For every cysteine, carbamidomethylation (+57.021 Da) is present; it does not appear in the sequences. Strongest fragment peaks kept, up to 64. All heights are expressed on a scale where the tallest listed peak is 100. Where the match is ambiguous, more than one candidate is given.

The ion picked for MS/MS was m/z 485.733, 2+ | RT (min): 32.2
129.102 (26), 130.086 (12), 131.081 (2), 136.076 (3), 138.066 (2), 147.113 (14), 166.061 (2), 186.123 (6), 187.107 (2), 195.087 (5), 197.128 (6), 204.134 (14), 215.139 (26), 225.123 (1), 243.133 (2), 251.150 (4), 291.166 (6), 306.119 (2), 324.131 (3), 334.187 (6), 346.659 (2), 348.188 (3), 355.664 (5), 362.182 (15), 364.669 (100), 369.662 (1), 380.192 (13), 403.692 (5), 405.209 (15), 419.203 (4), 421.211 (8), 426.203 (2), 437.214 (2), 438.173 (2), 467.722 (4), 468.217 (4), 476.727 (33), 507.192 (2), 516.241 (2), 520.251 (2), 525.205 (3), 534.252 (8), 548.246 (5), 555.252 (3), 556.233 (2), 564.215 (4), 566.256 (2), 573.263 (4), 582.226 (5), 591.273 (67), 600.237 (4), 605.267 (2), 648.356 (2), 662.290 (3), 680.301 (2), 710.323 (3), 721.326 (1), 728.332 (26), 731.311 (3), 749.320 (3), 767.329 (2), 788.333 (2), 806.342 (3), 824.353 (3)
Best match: ELHGEGGSGK (near certain)
Elemental formula: C39H63N13O16; Calculated mass: 969.4516 Da; Intensity explained: 86%; Bonds covered: 9 of 9; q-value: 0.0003; Protein match: Small ribosomal subunit protein eS1 (LOC113498677, A0A7E5W2S7); Location: 233-242; Termini: one end was not made by the enzyme
Marked peaks:
| m/z | ion |
|---|---|
| 364.669 | y8^2 |
| 591.273 | y7 |
| 476.727 | precursor-H2O^2 |
| 728.332 | y8 |
| 129.102 | y1-H2O |
| 215.139 | a2 |
| 362.182 | b3-H2O |
| 405.209 | y5 |
| 204.134 | y2 |
| 147.113 | y1 |
| 380.192 | b3 |
| 130.086 | y1-NH3 |
| 421.211 | y9^2 |
| 534.252 | y6 |
| 291.166 | y3 |
| 186.123 | y2-H2O |
| 195.087 | internal HG |
| 355.664 | y8-H2O^2 |
| 548.246 | b5-H2O |
| 573.263 | y7-H2O |
| 251.150 | internal LH |
| 419.203 | b4-H2O |
| 662.290 | b7-H2O |
| 710.323 | y8-H2O |
| 348.188 | y4 |
| 324.131 | internal HGE |
| 824.353 | b9 |
| 806.342 | b9-H2O |
| 749.320 | b8-H2O |
| 605.267 | b6-H2O |
| 437.214 | b4 |
| 516.241 | y6-H2O |
| 187.107 | y2-NH3 |
| 680.301 | b7 |
| 767.329 | b8 |
| 566.256 | b5 |
| 243.133 | b2 |
| 306.119 | internal HGE-H2O |
| 225.123 | b2-H2O |

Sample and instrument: The biological material was derived from Trichoplusia ni. The sample: strain: High Five cells; material: purified recombinant human UBR4/KCMF1/CALM1 complex with copurified insect proteins; extract: HisTrap affinity and size-exclusion purification. Cleavage enzyme: trypsin. Precursors were fragmented using HCD; instrument: Orbitrap Exploris 480.